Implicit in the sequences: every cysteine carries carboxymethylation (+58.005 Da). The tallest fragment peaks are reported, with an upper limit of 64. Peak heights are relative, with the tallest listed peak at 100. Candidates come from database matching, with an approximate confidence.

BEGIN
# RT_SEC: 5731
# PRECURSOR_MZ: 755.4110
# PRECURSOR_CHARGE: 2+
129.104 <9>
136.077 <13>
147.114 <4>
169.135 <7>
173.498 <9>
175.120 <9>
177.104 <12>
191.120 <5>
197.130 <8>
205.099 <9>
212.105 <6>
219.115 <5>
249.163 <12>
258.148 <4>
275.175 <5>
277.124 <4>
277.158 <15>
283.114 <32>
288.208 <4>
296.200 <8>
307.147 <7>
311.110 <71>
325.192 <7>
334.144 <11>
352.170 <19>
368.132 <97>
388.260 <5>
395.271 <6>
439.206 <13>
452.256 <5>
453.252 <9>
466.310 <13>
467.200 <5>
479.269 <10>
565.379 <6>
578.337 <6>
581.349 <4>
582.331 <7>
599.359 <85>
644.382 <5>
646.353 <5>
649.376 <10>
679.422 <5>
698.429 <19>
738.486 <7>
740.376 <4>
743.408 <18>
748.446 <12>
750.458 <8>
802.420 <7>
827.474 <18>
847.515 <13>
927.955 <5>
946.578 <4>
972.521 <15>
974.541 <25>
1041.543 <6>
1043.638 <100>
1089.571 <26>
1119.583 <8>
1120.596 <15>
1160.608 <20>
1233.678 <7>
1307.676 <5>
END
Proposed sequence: M[Dioxidation]FGVPVVVAVNAFK
Estimated probability: 0.85
Also possible: something unlisted (prob. 0.15)
Modified residues: dioxidation on M1; Elemental formula: C71H112N16O18S; Calculated mass: 1508.8061 Da; Share of listed intensity explained: 51%; Bond coverage: 10 of 13; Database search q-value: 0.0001
Identified fragments: 147.114: y1 +K, 479.269: y4 +NAF, 578.337: y5 +V, 649.376: y6 +A, 748.446: y7 +V, 847.515: y8 +V, 946.578: y9 +V, 1043.638: y10 +P, 311.110: b2 +M[Dioxidation]F, 368.132: b3 +G, 467.200: b4 +V, 129.104: y1-H2O, 277.158: y2-NH3, 283.114: a2, 439.206: a4, 169.135: int. VP-CO, 177.104: int. FG-CO, 191.120: int. AF-CO, 197.130: int. VP, 205.099: int. FG, 219.115: int. AF, 296.200: int. VPV, 395.271: int. VPVV, 466.310: int. PVVVA, 565.379: int. PVVVAV

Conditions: This sample is of Sus scrofa origin. Sample conditions: material: small intestinal submucosa; treatment: decellularized (commercial). Proteolysis was carried out with trypsin. The peptides were measured on Orbitrap Fusion.